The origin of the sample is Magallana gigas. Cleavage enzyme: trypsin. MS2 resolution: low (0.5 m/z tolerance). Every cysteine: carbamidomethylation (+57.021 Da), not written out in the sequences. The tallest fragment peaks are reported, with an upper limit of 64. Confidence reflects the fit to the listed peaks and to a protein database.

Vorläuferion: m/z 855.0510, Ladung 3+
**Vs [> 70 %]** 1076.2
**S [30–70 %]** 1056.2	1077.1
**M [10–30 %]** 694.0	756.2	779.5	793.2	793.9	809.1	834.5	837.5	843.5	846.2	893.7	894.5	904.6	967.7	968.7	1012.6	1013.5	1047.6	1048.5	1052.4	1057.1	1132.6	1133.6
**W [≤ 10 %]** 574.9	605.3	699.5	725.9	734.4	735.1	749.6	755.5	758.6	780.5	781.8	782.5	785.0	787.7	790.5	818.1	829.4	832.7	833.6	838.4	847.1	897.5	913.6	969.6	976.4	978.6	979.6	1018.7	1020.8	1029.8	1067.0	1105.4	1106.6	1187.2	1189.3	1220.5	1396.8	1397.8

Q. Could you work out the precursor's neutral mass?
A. The value is 2562.131 Da, the product of (m/z − 1.00728) and 3.

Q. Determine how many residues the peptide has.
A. Residue count: 24.

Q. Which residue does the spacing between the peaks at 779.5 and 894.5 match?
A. Delta = 115.0; match: aspartate (D) (residue mass 115.0).

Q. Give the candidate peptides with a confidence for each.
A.
#1 GELIGCFGLTEPNHGSDPSSMETK (confidence 99%)

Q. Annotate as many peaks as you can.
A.
* 694.0 = y13^2
* 758.6 = y14^2
* 779.5 = y7
* 780.5 = y7 M+1
* 793.2 = y22^3
* 809.1 = y15^2
* 834.5 = b8
* 894.5 = y8
* 967.7 = y18^2
* 1047.6 = y19^2
* 1076.2 = y20^2
* 1132.6 = y21^2
* 1189.3 = y22^2